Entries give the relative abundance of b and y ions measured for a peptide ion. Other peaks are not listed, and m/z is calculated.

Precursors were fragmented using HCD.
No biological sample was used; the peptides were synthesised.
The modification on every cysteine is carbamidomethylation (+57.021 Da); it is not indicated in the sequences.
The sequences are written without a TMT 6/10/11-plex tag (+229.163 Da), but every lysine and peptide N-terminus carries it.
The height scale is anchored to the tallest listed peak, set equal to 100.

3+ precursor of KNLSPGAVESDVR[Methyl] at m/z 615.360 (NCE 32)
'189.135': 9 <y1>
'288.203': 100 <y2>
'294.218': 2 <b1²⁺>
'351.239': 4 <b2²⁺>
'407.781': 11 <b3²⁺>
'451.297': 29 <b4²⁺>
'472.246': 4 <y9²⁺>
'490.262': 3 <y4>
'528.334': 4 <b6²⁺>
'563.853': 10 <b7²⁺>
'587.428': 1 <b1>
'613.387': 9 <b8²⁺>
'619.305': 3 <y5>
'677.908': 7 <b9²⁺>
'718.373': 2 <y6>
'721.424': 1 <b10²⁺>
'778.938': 44 <b11²⁺>
'789.410': 1 <y7>
'814.555': 1 <b3>
'828.472': 1 <b12²⁺>
'901.587': 4 <b4>
'943.484': 9 <y9>
'1030.516': 2 <y10>

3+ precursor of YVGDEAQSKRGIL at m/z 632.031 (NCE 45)
'132.102': 7 <y1>
'245.186': 2 <y2>
'393.234': 100 <b1>
'408.287': 1 <y5²⁺>
'451.803': 2 <y6²⁺>
'458.309': 10 <y4>
'492.302': 33 <b2>
'549.323': 18 <b3>
'551.351': 8 <y8²⁺>
'615.872': 9 <y9²⁺>
'664.350': 85 <b4>
'701.896': 2 <y11²⁺>
'718.893': 3 <b9²⁺>
'751.430': 4 <y12²⁺>
'793.393': 31 <b5>
'864.430': 10 <b6>
'902.598': 3 <y6>
'992.489': 5 <b7>
'1079.521': 2 <b8>
'1101.694': 3 <y8>
'1345.764': 4 <y10>
'1402.785': 3 <y11>

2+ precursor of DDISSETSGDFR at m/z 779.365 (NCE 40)
'175.119': 37 <y1>
'322.187': 100 <y2>
'345.197': 12 <b1>
'460.224': 51 <b2>
'573.308': 9 <b3>
'581.268': 2 <y5>
'660.340': 8 <b4>
'682.315': 4 <y6>
'747.372': 8 <b5>
'876.415': 7 <b6>
'985.422': 3 <y9>
'1098.506': 6 <y10>
'1213.533': 2 <y11>
'1236.543': 4 <b10>
'1383.611': 2 <b11>

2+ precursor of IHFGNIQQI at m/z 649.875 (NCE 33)
'132.102': 4 <y1>
'260.160': 17 <y2>
'342.705': 11 <b4²⁺>
'343.254': 11 <b1>
'388.219': 5 <y3>
'399.727': 100 <b5²⁺>
'456.269': 57 <b6²⁺>
'480.313': 28 <b2>
'520.298': 73 <b7²⁺>
'584.327': 33 <b8²⁺>
'627.382': 12 <b3>
'684.403': 9 <b4>
'798.446': 45 <b5>
'911.530': 39 <b6>
'1039.589': 30 <b7>

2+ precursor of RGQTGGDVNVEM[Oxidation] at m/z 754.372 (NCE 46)
'166.053': 17 <y1>
'295.096': 2 <y2>
'386.271': 4 <b1>
'393.725': 3 <b6²⁺>
'443.293': 3 <b2>
'451.238': 100 <b7²⁺>
'500.772': 8 <b8²⁺>
'557.794': 19 <b9²⁺>
'571.351': 3 <b3>
'786.442': 5 <b6>
'901.469': 57 <b7>
'1000.537': 5 <b8>
'1114.580': 20 <b9>

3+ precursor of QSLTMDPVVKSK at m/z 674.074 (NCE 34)
'358.229': 8 <b1>
'376.276': 3 <y1>
'410.786': 3 <y3²⁺>
'445.261': 4 <b2>
'460.321': 5 <y4²⁺>
'463.308': 6 <y2>
'558.381': 100 <y6²⁺>
'615.895': 2 <y7²⁺>
'659.393': 5 <b4>
'681.415': 1 <y8²⁺>
'731.939': 2 <y9²⁺>
'779.457': 2 <b10²⁺>
'790.433': 2 <b5>
'820.566': 3 <y3>
'831.997': 4 <y11²⁺>
'905.460': 25 <b6>
'919.634': 2 <y4>
'1115.755': 2 <y6>

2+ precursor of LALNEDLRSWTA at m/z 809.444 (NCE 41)
'191.103': 7 <y2>
'343.254': 45 <b1>
'414.291': 43 <b2>
'527.375': 25 <b3>
'577.840': 7 <b8²⁺>
'620.315': 6 <y5>
'641.418': 23 <b4>
'733.399': 100 <y6>
'770.461': 12 <b5>
'848.426': 10 <y7>
'885.488': 84 <b6>
'998.572': 11 <b7>
'1091.512': 6 <y9>
'1204.596': 13 <y10>
'1275.633': 24 <y11>